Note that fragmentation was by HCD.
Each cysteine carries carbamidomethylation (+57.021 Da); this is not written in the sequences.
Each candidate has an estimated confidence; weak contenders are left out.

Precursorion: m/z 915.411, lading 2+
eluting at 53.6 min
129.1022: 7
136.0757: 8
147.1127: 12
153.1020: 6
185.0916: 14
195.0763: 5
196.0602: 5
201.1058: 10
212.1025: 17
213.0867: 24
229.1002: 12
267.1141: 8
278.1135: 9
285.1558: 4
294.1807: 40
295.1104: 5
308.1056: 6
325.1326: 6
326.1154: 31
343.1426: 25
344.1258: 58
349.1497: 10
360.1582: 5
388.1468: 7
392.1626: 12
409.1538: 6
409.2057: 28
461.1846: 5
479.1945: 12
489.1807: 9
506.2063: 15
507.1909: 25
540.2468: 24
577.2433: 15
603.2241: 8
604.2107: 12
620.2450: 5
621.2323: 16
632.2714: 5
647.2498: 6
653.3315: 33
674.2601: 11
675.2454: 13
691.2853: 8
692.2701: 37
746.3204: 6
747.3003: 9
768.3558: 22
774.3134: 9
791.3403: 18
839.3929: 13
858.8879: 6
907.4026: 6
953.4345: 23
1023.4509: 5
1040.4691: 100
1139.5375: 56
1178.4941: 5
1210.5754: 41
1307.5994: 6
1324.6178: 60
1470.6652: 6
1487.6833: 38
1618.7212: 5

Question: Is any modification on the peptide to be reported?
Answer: The answer is no.

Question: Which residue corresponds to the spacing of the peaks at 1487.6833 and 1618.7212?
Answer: The gap is 131.0379, which matches methionine (M), residue mass 131.0405.

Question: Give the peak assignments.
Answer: 147.1127 = y1 | 294.1807 = y2 | 409.2057 = y3 | 540.2468 = y4 | 653.3315 = y5 | 768.3558 = y6 | 839.3929 = y7 | 953.4345 = y8 | 1040.4691 = y9 | 1139.5375 = y10 | 1210.5754 = y11 | 1324.6178 = y12 | 1487.6833 = y13 | 1618.7212 = y14 | 212.1025 = b2 | 343.1426 = b3 | 506.2063 = b4 | 620.2450 = b5 | 691.2853 = b6 | 129.1022 = y1-H2O | 1023.4509 = y9-NH3 | 1307.5994 = y12-NH3 | 1470.6652 = y13-NH3 | 195.0763 = b2-NH3 | 325.1326 = b3-H2O | 326.1154 = b3-NH3 | 489.1807 = b4-NH3 | 603.2241 = b5-NH3 | 674.2601 = b6-NH3 | 201.1058 = internal PM-CO | 229.1002 = internal PM | 267.1141 = internal MY-CO | 278.1135 = internal YN | 285.1558 = internal NAV | 295.1104 = internal MY | 349.1497 = internal YNA | 360.1582 = internal DLM | 388.1468 = internal SNAD | 392.1626 = internal PMY | 409.1538 = internal MYN | 577.2433 = internal PMYNA | 136.0757 = immonium Y

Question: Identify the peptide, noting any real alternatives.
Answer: NPMYNAVSNADLMDFK (prob. 0.99)

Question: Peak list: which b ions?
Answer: b2, b3, b4, b5 and b6.

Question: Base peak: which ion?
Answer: Assignment for m/z 1040.4691: y9, i.e. the last 9 residues (SNADLMDFK), charge 1+.

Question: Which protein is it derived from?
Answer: Natriuretic peptides A (NPPA, P01160), residues 26 to 41.